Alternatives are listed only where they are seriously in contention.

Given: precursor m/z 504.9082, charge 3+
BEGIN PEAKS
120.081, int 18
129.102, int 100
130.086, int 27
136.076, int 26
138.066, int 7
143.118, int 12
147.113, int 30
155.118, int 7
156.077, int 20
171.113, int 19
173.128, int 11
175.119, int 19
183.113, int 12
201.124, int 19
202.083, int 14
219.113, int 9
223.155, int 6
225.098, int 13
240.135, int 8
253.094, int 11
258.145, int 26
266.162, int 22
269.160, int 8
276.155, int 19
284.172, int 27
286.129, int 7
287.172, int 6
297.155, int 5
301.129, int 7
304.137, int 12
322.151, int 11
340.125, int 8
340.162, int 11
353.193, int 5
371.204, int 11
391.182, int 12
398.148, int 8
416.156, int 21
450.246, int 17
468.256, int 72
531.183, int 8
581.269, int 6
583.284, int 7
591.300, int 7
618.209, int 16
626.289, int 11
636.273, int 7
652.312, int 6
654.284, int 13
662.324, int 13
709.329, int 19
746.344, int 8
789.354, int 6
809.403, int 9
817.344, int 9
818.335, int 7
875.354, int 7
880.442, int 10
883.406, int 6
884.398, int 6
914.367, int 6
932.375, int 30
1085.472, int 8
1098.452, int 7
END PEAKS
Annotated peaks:
mz,ion
147.113,y1
284.172,y2
371.204,y3
468.256,y4
583.284,y5
746.344,y6
883.406,y7
1085.472,y9
171.113,b2
129.102,y1-H2O
130.086,y1-NH3
266.162,y2-H2O
353.193,y3-H2O
450.246,y4-H2O
297.155,b4-H2O
143.118,a2
202.083,internal GGS
240.135,internal GSL-H2O
258.145,internal GSL
322.151,internal PSH
340.125,internal SDH
416.156,internal DHY
531.183,internal DHYD
136.076,imm(Y)
Candidates:
1. IGGSLSDHYDPSHK	0.99
Molecular formula: C65H97N19O23
Calculated mass: 1511.7005 Da
Precursor mass error: +1.5 ppm
Explained intensity: 53%
Cleavages seen: 9 of 13
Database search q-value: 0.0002
Taxon: Treponema denticola

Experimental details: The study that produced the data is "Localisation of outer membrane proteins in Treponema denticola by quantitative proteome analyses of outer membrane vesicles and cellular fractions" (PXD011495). Species sampled: Treponema denticola ATCC 35405. Sample conditions: strain: ATCC 35405. Proteolytic enzyme: trypsin. Spectrometer: Q Exactive.